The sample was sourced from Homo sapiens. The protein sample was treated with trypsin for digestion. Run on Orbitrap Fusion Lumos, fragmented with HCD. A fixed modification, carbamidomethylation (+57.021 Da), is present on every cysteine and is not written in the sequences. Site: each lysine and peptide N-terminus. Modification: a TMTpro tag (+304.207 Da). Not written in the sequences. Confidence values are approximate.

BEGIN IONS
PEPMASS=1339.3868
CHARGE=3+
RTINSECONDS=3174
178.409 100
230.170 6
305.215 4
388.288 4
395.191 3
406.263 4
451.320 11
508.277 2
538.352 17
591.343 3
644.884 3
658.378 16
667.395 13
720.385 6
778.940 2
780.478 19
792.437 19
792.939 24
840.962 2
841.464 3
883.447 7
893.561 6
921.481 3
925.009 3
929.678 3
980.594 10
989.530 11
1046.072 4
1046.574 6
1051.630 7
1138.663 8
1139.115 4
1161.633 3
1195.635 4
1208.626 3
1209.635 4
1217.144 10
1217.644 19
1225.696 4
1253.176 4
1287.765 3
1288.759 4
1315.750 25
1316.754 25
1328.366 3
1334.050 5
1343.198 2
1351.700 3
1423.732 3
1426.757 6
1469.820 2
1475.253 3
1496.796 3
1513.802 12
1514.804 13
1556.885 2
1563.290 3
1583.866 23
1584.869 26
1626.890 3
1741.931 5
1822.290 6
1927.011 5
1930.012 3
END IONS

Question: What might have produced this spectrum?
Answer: TGQEYKPGNPPAEIGQNISSNSSASILESK
ID confidence: 99%
Next best: none

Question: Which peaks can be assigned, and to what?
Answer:
m/z 305.22: intact tag
m/z 395.19: internal-PPAE
m/z 406.26: b1
m/z 451.32: y1
m/z 508.28: internal-PPAEI
m/z 538.35: y2
m/z 591.34: b3
m/z 658.38: b6^2
m/z 667.40: y3
m/z 720.39: b4
m/z 780.48: y4
m/z 792.44: b9^2
m/z 792.94: b9^2 isotope
m/z 840.96: b10^2
m/z 841.46: b10^2 isotope
m/z 883.45: b5
m/z 893.56: y5
m/z 925.01: b12^2
m/z 980.59: y6
m/z 989.53: b13^2
m/z 1046.07: b14^2
m/z 1046.57: b14^2 isotope
m/z 1051.63: y7
m/z 1138.66: y8
m/z 1195.64: b17^2
m/z 1208.63: y21-17^2
m/z 1217.14: y21^2
m/z 1217.64: y21^2 isotope
m/z 1225.70: y9
m/z 1315.75: b6
m/z 1316.75: b6 isotope
m/z 1469.82: b8
m/z 1513.80: y12
m/z 1514.80: y12 isotope
m/z 1583.87: b9
m/z 1584.87: b9 isotope
m/z 1626.89: y13

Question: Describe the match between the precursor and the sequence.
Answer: Expected m/z 1339.3846; deviation +1.6 ppm.

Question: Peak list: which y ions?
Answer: y1, y2, y3, y4, y5, y6, y7, y8, y9, y12, y13 and y21.

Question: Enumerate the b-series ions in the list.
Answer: b1, b3, b4, b5, b6, b8, b9, b10, b12, b13, b14 and b17.

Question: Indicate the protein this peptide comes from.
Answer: Bifunctional glutamate/proline--tRNA ligase (EPRS1, P07814), residues 795 to 824.